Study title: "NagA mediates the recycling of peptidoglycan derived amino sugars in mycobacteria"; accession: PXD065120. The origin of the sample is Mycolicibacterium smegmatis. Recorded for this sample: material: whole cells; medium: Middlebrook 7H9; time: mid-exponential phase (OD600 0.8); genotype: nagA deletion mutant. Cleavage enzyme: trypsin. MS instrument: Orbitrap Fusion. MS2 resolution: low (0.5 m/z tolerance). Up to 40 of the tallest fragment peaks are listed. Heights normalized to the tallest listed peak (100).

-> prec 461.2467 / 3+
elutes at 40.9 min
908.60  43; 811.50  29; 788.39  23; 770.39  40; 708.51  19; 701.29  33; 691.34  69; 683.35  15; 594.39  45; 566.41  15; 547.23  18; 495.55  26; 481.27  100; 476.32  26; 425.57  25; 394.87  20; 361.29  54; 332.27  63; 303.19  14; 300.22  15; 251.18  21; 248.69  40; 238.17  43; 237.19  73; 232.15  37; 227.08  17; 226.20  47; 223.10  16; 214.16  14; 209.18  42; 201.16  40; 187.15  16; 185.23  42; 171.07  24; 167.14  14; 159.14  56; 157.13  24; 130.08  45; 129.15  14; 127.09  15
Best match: HVIMLPSGADSVR
How sure: 0.99
Other possibilities: none found
Formula: C59H100N18O18S; Bond coverage: 7 of 12; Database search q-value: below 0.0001; Protein match: L-lysine-epsilon aminotransferase (lat, I7FH82); Species: Mycolicibacterium smegmatis; Measured neutral mass: 1380.718 Da; Stretches of unproven order: H1-V2, I3-M4, S7-G8, S11-R13
Interpreted peaks:
  157.13 y1-H2O+
  209.18 a2+
  237.19 b2+
  332.27 b3-H2O+
  361.29 y3+
  394.87 y8++
  476.32 y4+
  481.27 b4+
  547.23 y5+
  566.41 a5+
  594.39 b5+
  691.34 y7+
  788.39 y8+